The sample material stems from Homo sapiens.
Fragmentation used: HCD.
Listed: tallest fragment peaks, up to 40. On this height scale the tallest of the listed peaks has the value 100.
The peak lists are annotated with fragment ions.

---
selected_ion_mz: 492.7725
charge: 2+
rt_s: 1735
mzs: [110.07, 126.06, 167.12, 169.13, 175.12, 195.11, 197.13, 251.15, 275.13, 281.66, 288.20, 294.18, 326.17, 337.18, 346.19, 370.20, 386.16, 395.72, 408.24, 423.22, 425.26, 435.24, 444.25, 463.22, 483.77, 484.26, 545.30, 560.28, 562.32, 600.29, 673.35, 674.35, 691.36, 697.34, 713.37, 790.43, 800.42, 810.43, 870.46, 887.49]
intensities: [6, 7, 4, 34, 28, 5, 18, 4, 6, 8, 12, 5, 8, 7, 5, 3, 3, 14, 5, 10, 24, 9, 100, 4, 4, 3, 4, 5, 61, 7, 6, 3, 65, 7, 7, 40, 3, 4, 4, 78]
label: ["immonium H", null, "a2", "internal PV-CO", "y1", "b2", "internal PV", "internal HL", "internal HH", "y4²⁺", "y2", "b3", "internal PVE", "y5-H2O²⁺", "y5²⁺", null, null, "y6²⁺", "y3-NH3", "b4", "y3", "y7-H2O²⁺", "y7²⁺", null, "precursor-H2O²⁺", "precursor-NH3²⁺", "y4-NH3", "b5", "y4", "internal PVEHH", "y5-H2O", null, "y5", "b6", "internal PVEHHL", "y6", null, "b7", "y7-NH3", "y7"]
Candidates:
* PPVEHHLR | high, 99%
Modified residues: none
Elemental formula: C44H69N15O11
Theoretical neutral mass: 983.5301 Da
Error: +0.4 ppm
Share of listed intensity explained: 96%
Bonds covered: 7 of 7
Protein's organism: Homo sapiens
Measured neutral mass: 983.530 Da